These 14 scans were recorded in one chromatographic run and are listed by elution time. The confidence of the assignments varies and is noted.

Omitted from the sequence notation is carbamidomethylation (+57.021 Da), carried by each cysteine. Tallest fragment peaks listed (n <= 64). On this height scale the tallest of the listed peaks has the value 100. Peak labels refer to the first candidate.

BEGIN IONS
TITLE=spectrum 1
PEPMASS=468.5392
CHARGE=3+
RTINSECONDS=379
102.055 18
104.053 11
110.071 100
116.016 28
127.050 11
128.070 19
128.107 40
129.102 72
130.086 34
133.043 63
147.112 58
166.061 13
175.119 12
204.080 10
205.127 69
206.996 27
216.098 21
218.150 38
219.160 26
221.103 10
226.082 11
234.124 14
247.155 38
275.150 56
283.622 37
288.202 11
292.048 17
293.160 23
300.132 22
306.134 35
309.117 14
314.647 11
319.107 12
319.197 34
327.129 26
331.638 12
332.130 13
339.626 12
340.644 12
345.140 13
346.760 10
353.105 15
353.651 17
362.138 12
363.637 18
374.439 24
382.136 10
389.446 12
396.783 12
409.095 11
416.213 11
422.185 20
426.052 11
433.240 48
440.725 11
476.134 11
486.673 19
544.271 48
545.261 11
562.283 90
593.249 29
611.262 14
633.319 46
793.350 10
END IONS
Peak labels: 102.055 [imm E]; 104.053 [imm M]; 110.071 [imm H]; 128.107 [a1]; 129.102 [y1-H2O]; 130.086 [y1-NH3]; 133.043 [imm C(cam)]; 147.112 [y1]; 216.098 [int NT]; 218.150 [y2]; 275.150 [b2-H2O]; 293.160 [b2]; 306.134 [b5++]; 319.107 [int M[+15.9949]GN]; 319.197 [y3]; 327.129 [int ENT-H2O]; 345.140 [int ENT]; 416.213 [y4-NH3]; 422.185 [b3-H2O]; 433.240 [y4]; 544.271 [y5-H2O]; 545.261 [y5-NH3]; 562.283 [y5]; 593.249 [b5-H2O]; 611.262 [b5]; 633.319 [y6]; 793.350 [y7]
Hits:
#1 [+42.0106]-IHM[+15.9949]GNCAENTAK: 0.85

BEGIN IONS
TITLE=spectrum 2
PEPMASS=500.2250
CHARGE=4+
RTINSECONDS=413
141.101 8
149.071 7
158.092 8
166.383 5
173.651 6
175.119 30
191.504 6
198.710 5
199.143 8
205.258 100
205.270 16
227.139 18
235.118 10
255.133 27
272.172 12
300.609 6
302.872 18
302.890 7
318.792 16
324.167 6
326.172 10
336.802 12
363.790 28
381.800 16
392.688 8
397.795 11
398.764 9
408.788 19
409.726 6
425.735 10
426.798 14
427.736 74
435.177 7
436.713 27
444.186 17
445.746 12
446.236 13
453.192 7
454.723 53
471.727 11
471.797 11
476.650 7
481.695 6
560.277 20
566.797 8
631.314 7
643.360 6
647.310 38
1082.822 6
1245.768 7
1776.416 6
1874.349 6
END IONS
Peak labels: 158.092 [y1-NH3]; 175.119 [y1]; 227.139 [a2]; 255.133 [b2]; 272.172 [y2]; 326.172 [b3]; 392.688 [b7++]; 446.236 [y4]; 560.277 [y5]; 647.310 [y6]
Hits:
#1 [+26.0157]-IDASKNEEDEGHSNSSPR: 0.40

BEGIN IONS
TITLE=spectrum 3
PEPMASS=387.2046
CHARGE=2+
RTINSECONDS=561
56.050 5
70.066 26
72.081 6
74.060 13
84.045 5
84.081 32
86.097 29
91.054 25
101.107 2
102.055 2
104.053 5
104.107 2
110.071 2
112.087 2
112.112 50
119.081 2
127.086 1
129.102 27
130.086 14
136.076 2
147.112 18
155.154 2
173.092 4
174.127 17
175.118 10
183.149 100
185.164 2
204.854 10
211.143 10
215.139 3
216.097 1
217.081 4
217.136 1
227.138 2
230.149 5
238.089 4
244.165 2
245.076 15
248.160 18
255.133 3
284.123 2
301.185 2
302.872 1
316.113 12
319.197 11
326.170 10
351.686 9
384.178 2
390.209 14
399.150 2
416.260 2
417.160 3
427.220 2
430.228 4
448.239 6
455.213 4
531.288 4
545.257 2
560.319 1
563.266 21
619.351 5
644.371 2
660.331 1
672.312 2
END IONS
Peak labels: 70.066 [a1]; 74.060 [imm T]; 84.045 [imm E-H2O]; 84.081 [imm K-NH3]; 86.097 [imm L/I]; 101.107 [imm K]; 102.055 [imm E]; 129.102 [y1-H2O]; 130.086 [y1-NH3]; 147.112 [y1]; 173.092 [int AT]; 183.149 [a2]; 211.143 [b2]; 217.081 [int DE-CO]; 230.149 [y2-H2O]; 245.076 [int DE]; 248.160 [y2]; 301.185 [y3-H2O]; 316.113 [int DEA]; 319.197 [y3]; 326.170 [b3]; 417.160 [int DEAT]; 427.220 [a4]; 430.228 [y4-H2O]; 448.239 [y4]; 455.213 [b4]; 545.257 [y5-H2O]; 563.266 [y5]
Hits:
#1 [+26.0157]-ALDEATK: 0.85

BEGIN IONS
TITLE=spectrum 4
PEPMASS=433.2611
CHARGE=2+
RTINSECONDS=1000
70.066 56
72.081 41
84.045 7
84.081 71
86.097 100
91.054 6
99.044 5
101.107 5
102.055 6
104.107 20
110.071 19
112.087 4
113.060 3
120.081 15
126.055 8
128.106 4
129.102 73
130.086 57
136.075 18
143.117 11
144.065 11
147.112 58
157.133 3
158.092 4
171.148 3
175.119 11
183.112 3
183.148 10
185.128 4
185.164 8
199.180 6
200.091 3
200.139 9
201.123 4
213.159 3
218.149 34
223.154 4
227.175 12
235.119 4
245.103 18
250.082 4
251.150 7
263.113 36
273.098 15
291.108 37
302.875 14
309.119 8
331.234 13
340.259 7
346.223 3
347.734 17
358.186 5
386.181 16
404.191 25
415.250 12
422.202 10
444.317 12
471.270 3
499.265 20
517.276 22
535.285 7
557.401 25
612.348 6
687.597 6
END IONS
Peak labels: 84.045 [imm E-H2O]; 84.081 [imm K-NH3]; 86.097 [imm L/I]; 101.107 [imm K]; 102.055 [imm E]; 110.071 [imm H]; 129.102 [y1-H2O]; 130.086 [y1-NH3]; 144.065 [a1]; 147.112 [y1]; 157.133 [int LA-CO]; 185.128 [int LA]; 199.180 [int LL-CO]; 200.139 [y2-H2O]; 201.123 [y2-NH3]; 218.149 [y2]; 223.154 [int HL-CO]; 227.175 [int LL]; 251.150 [int HL]; 291.108 [b2-H2O]; 309.119 [b2]; 331.234 [y3]; 340.259 [int LLL]; 347.734 [y6++]; 404.191 [b3-H2O]; 422.202 [b3]; 444.317 [y4]; 517.276 [b4-H2O]; 535.285 [b4]; 557.401 [y5]
Hits:
#1 [+42.0106]-EHLLLAK: 0.85

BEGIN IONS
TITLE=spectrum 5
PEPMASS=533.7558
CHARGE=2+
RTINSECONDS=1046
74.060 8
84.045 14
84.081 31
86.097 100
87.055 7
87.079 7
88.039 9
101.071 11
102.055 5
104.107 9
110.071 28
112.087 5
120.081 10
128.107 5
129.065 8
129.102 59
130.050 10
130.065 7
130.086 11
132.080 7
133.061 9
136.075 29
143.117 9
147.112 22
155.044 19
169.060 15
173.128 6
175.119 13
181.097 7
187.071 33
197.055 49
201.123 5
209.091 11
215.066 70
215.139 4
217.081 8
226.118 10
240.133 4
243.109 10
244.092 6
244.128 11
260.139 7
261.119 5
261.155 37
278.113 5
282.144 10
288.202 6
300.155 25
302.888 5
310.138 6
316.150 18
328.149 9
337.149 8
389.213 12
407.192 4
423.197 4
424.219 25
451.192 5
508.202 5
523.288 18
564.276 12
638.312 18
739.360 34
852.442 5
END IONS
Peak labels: 74.060 [imm T]; 84.081 [imm K-NH3]; 86.097 [imm L/I]; 87.055 [imm N]; 88.039 [imm D]; 129.102 [y1-H2O]; 130.050 [a1]; 130.086 [y1-NH3]; 136.075 [imm Y]; 147.112 [y1]; 187.071 [a2]; 197.055 [b2-H2O]; 215.066 [b2]; 215.139 [int LT]; 217.081 [int TD]; 244.128 [y2-NH3]; 261.155 [y2]; 278.113 [int YN]; 300.155 [a3]; 310.138 [b3-H2O]; 316.150 [int TDV]; 328.149 [b3]; 407.192 [y3-NH3]; 424.219 [y3]; 523.288 [y4]; 638.312 [y5]; 739.360 [y6]; 852.442 [y7]
Hits:
#1 [+42.0106]-DGLTDVYNK: 0.85

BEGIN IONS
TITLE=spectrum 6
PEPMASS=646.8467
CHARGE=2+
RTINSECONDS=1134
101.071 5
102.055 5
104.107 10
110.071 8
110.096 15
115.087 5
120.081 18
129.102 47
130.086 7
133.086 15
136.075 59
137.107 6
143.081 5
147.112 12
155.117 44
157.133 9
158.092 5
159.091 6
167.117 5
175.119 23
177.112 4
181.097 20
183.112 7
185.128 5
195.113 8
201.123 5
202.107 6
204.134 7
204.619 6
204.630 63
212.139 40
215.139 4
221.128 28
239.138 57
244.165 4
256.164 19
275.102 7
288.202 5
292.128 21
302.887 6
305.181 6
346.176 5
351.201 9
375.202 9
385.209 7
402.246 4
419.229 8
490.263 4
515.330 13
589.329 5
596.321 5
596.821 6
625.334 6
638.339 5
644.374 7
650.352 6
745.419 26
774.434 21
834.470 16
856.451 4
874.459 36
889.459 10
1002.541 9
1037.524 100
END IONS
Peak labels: 102.055 [imm E]; 136.075 [imm Y]; 158.092 [y1-NH3]; 175.119 [y1]; 239.138 [b2-NH3]; 256.164 [b2]; 288.202 [y2]; 402.246 [y3]; 419.229 [b3]; 515.330 [y4]; 638.339 [parent-NH3++]; 644.374 [y5]; 745.419 [y6]; 856.451 [y7-H2O]; 874.459 [y7]; 1037.524 [y8]
Hits:
#1 [+26.0157]-TKYETELNLR: 0.45

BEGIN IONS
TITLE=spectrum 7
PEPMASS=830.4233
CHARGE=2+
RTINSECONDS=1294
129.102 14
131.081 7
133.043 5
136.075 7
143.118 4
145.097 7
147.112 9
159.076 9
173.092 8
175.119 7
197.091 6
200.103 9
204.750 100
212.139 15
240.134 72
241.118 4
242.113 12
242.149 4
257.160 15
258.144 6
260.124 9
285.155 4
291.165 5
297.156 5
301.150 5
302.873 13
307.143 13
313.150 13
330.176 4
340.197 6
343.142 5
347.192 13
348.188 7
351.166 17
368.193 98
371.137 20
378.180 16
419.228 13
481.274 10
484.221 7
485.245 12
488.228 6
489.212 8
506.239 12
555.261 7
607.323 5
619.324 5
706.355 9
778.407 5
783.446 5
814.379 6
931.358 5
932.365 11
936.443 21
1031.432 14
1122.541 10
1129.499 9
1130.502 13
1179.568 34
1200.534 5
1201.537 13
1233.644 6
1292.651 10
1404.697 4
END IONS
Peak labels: 129.102 [y1-H2O]; 133.043 [imm C(cam)]; 147.112 [y1]; 200.103 [int QA]; 212.139 [a2]; 240.134 [b2]; 242.149 [int QI]; 258.144 [int IGS]; 307.143 [y2]; 340.197 [a3]; 351.166 [b3-NH3]; 368.193 [b3]; 378.180 [y3]; 481.274 [b4]; 488.228 [y4-H2O]; 489.212 [y4-NH3]; 506.239 [y4]; 607.323 [b6-H2O]; 619.324 [y5]; 706.355 [y6]; 936.443 [y8]; 1122.541 [y10]; 1179.568 [y11]; 1292.651 [y12]
Hits:
#1 [+26.0157]-VNQIGSVTESIQACK: 0.60
#2 [+26.0157]-VNQIGSVTESLQACK: 0.25
Mass alone cannot separate the I and L versions.

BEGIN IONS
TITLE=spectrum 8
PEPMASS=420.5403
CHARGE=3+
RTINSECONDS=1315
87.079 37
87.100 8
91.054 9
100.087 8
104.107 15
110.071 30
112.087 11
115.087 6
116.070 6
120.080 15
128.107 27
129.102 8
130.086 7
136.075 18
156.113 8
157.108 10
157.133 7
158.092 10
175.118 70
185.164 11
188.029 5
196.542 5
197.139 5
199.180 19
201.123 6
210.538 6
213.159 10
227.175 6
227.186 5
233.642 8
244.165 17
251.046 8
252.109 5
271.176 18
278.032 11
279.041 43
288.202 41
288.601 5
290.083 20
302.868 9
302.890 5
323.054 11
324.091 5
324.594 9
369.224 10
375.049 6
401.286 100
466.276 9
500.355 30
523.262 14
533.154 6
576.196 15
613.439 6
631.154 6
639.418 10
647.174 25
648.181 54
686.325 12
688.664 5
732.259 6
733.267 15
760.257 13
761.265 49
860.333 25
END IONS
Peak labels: 110.071 [imm H]; 112.087 [imm R-NH3]; 157.108 [y1-H2O]; 158.092 [y1-NH3]; 175.118 [y1]; 252.109 [b2]; 271.176 [y2-NH3]; 288.202 [y2]; 324.091 [b5++]; 401.286 [y3]; 500.355 [y4]; 613.439 [y5]; 647.174 [b5]; 732.259 [a6]; 760.257 [b6]
Hits:
#1 HNNLDLVIIR with an iron(III) ion in place of three protons (+52.911 Da) (unlocalised): 0.90

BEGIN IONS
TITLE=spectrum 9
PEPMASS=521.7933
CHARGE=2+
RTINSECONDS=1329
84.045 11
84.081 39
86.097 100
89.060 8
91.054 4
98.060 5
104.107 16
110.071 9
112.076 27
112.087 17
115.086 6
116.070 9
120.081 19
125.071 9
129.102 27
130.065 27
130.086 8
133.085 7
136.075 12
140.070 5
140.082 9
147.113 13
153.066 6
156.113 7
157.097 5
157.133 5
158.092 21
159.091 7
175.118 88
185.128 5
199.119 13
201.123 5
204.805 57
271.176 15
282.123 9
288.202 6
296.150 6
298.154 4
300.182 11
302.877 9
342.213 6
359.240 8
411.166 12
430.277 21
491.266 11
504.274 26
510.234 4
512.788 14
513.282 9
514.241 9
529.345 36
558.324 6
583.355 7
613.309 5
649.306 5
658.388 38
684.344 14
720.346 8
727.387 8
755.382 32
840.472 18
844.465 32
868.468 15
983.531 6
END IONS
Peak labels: 84.045 [imm E-H2O]; 86.097 [imm L/I]; 112.087 [imm R-NH3]; 157.133 [int AL-CO]; 158.092 [y1-NH3]; 159.091 [imm W]; 175.118 [y1]; 185.128 [int AL]; 199.119 [b1]; 271.176 [y2-NH3]; 288.202 [y2]; 298.154 [b4-H2O++]; 342.213 [y3-NH3]; 359.240 [y3]; 430.277 [y4]; 512.788 [parent-H2O++]; 513.282 [parent-NH3++]; 514.241 [b3]; 529.345 [y5]; 613.309 [b4]; 658.388 [y6]; 684.344 [b5]; 727.387 [a6]; 755.382 [b6]; 840.472 [a7]; 844.465 [y7]; 868.468 [b7]
Hits:
#1 [+42.0106]-RWEVAALR: 0.90

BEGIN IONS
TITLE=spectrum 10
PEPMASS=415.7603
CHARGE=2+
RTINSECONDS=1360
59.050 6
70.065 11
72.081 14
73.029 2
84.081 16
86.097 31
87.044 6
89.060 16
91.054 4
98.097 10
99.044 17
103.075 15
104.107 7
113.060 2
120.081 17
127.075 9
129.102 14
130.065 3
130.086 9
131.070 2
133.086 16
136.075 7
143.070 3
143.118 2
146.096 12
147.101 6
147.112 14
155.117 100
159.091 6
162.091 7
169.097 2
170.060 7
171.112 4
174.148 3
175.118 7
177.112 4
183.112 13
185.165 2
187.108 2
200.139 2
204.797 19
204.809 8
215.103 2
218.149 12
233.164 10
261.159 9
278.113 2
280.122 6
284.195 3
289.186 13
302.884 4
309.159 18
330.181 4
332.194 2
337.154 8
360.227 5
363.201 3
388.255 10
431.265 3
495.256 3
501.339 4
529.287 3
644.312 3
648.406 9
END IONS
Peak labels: 72.081 [imm V]; 84.081 [imm K-NH3]; 86.097 [imm L/I]; 120.081 [imm F]; 129.102 [y1-H2O]; 130.086 [y1-NH3]; 143.118 [int VA-CO]; 147.112 [y1]; 155.117 [a2]; 171.112 [int VA]; 183.112 [b2]; 200.139 [y2-H2O]; 218.149 [y2]; 233.164 [int FI-CO]; 261.159 [int FI]; 284.195 [int IVA]; 289.186 [y3]; 330.181 [b3]; 360.227 [int VFI]; 388.255 [y4]; 431.265 [int FIVA]; 501.339 [y5]; 648.406 [y6]
Hits:
#1 [+26.0157]-GVFIVAAK: 0.85

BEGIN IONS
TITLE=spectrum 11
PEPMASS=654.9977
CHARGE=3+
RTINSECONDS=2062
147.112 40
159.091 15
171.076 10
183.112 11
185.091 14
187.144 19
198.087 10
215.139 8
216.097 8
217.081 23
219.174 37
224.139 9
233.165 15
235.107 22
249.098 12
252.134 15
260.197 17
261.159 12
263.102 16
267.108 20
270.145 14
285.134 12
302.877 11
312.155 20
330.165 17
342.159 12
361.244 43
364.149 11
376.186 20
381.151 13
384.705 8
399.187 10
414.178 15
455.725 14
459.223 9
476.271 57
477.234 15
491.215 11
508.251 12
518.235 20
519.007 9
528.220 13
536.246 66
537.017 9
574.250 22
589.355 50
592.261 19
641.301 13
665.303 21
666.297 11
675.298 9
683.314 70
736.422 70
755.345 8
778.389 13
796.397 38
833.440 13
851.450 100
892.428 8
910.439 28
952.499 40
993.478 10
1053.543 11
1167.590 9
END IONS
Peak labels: 147.112 [y1]; 187.144 [int TI-CO]; 198.087 [int NT-H2O]; 215.139 [int TI]; 216.097 [int NT]; 217.081 [int TD]; 233.165 [int FL-CO]; 235.107 [int DF-CO]; 249.098 [int EH-H2O]; 252.134 [b2-H2O]; 260.197 [y2]; 261.159 [int FL]; 263.102 [int DF]; 267.108 [int EH]; 270.145 [b2]; 285.134 [int HF]; 312.155 [int LDT-H2O]; 330.165 [int LDT]; 342.159 [b5++]; 361.244 [y3]; 364.149 [int TDF]; 376.186 [int DFL]; 381.151 [int NEH]; 399.187 [b3]; 414.178 [int EHF]; 455.725 [b7++]; 476.271 [y4]; 477.234 [int TDFL]; 491.215 [int DFLD]; 508.251 [a4]; 518.235 [b4-H2O]; 528.220 [int NEHF]; 536.246 [b4]; 589.355 [y5]; 665.303 [b5-H2O]; 683.314 [b5]; 736.422 [y6]; 778.389 [b6-H2O]; 796.397 [b6]; 833.440 [y7-H2O]; 851.450 [y7]; 892.428 [b7-H2O]; 910.439 [b7]; 952.499 [y8]; 993.478 [b8-H2O]; 1053.543 [y9]; 1167.590 [y10]
Hits:
#1 [+42.0106]-LNEHFLNTTDFLDTIK: 0.85

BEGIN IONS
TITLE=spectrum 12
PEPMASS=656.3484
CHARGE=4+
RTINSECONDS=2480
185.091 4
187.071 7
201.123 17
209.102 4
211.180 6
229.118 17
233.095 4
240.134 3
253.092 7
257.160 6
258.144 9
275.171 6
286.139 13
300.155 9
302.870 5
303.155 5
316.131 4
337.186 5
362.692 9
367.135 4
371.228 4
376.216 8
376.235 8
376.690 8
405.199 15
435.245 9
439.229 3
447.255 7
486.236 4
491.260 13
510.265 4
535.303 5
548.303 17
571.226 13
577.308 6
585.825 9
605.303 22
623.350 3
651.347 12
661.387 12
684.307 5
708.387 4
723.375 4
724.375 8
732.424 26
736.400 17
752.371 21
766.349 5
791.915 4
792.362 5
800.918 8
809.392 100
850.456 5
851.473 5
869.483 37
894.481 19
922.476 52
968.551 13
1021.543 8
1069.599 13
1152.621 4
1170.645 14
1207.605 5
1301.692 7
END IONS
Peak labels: nothing assigned
Hits: no peptide assigned

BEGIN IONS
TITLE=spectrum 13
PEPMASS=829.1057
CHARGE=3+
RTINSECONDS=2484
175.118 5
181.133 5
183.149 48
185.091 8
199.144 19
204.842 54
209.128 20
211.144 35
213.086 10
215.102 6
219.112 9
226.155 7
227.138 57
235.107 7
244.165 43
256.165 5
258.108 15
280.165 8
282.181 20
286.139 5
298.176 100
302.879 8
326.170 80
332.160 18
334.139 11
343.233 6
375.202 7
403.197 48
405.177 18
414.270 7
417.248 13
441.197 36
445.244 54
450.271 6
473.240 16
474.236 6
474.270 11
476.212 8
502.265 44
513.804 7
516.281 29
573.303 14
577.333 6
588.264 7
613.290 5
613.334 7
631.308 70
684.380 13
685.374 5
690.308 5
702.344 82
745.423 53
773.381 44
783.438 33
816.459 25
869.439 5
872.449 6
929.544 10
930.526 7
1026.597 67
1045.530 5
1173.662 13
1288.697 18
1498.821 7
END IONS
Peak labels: 183.149 [int PI-CO]; 185.091 [int DP-CO]; 199.144 [a2]; 209.128 [b2-H2O]; 211.144 [int PI]; 213.086 [int DP]; 215.102 [int VD]; 219.112 [int AF]; 226.155 [y2-H2O]; 227.138 [b2]; 235.107 [int AY]; 244.165 [y2]; 258.108 [int ADA]; 280.165 [b3-H2O]; 282.181 [int PLA]; 286.139 [int AVD]; 298.176 [b3]; 326.170 [int DPI]; 332.160 [int PAY]; 334.139 [int FAD]; 343.233 [y3]; 403.197 [int APAY]; 405.177 [int AFAD]; 414.270 [y4]; 417.248 [a4]; 441.197 [int DPID]; 445.244 [b4]; 450.271 [int PLAPA]; 473.240 [int PIDF]; 502.265 [int PAYAV]; 513.804 [y10++]; 516.281 [b5]; 577.333 [y5]; 613.334 [int PLAPAY]; 631.308 [b6]; 702.344 [b7]; 745.423 [y7]; 773.381 [b8]; 816.459 [y8]; 872.449 [b9]; 929.544 [y9]; 1026.597 [y10]; 1173.662 [y11]; 1288.697 [y12]; 1498.821 [y14]
Hits:
#1 [+42.0106]-IAAFADAAVDPIDFPLAPAYAVPK: 0.90

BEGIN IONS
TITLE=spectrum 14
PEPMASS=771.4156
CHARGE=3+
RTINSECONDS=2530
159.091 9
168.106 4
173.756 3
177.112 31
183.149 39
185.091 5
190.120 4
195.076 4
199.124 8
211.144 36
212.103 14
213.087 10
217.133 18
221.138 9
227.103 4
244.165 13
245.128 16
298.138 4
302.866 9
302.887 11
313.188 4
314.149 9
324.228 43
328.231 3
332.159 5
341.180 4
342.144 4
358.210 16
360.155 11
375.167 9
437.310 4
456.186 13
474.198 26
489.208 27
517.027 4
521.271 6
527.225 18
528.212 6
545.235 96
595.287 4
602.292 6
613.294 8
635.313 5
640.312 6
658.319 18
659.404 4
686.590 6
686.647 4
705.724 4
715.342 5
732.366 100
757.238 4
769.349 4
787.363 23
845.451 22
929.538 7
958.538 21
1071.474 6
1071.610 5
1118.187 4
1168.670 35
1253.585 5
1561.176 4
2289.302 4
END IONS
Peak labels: 183.149 [int LP-CO]; 185.091 [a2]; 195.076 [b2-H2O]; 211.144 [int LP]; 212.103 [int PN]; 213.087 [b2]; 217.133 [int PF-CO]; 227.103 [int EP]; 244.165 [y2]; 245.128 [int PF]; 324.228 [int LPI]; 332.159 [a3]; 341.180 [y3-NH3]; 342.144 [b3-H2O]; 358.210 [y3]; 360.155 [b3]; 375.167 [int PNY]; 437.310 [int LPIL]; 456.186 [b4-H2O]; 474.198 [b4]; 489.208 [int PNYN]; 521.271 [y4]; 527.225 [b5-H2O]; 528.212 [b5-NH3]; 545.235 [b5]; 635.313 [y5]; 640.312 [b6-H2O]; 658.319 [b6]; 715.342 [y6-NH3]; 732.366 [y6]; 769.349 [b7-H2O]; 787.363 [b7]; 845.451 [y7]; 958.538 [y8]; 1071.610 [y9]; 1168.670 [y10]
Hits:
#1 [+26.0157]-EGFNALEPFLPILIPNYNPK: 0.85

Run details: Derived from Mus musculus. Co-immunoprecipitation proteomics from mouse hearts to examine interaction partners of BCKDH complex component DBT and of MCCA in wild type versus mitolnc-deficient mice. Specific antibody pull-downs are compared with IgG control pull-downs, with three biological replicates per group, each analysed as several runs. Recorded for this sample: genotype: wild type; treatment: IgG control pull-down. Protein digestion was performed with trypsin. Run on Q Exactive, fragmented with HCD.